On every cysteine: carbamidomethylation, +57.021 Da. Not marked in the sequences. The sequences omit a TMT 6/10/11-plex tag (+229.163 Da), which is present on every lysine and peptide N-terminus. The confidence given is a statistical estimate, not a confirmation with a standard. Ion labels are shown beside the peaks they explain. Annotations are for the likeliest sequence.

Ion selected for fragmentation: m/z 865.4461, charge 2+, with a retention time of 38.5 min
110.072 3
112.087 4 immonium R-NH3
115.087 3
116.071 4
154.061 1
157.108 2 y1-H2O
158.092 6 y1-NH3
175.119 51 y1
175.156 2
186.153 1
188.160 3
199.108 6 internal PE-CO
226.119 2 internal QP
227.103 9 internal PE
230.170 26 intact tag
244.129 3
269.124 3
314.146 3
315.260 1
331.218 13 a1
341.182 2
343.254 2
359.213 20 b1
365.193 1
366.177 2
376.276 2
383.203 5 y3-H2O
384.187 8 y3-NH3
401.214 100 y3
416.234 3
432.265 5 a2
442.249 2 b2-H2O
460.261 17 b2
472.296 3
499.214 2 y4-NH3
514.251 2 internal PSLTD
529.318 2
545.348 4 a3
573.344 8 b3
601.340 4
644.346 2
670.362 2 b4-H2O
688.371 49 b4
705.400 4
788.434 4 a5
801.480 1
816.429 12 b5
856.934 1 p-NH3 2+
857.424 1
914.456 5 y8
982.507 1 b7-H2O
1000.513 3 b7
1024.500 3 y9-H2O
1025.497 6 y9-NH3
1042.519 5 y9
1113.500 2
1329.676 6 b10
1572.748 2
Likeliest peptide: ETLDQPSLTDPER [99%]
PTMs: only the fixed ones; Calculated mass: 1728.8733 Da; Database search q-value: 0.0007; From protein: Transmembrane protein 143 (Tmem143, Q8VD26); Location: 131-143; Precursor neutral mass: 1728.878 Da; Residues whose order the peaks leave open: P6-S7, L8-D10, P11-E12

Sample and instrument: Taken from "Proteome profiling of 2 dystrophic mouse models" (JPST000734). Organism: Mus musculus. Muscle cryosections lysed in SDS, filter-aided digestion with trypsin, TMT10plex labelling, IPG-IEF pH 3.7-4.9 peptide fractionation; nanoLC C18 with DMSO/formic acid gradient, Q Exactive data-dependent top-5 HCD. Conditions of this sample: strain: C57BL/6 background; material: tibialis anterior muscle; health: mixed: healthy and Duchenne muscular dystrophy models; multiplexed genotypes: wild type, mdx, mdx52 (3 mice each); fraction: IEF fraction 07. Protein digestion was performed with trypsin. Instrument: Q Exactive; fragmentation: HCD.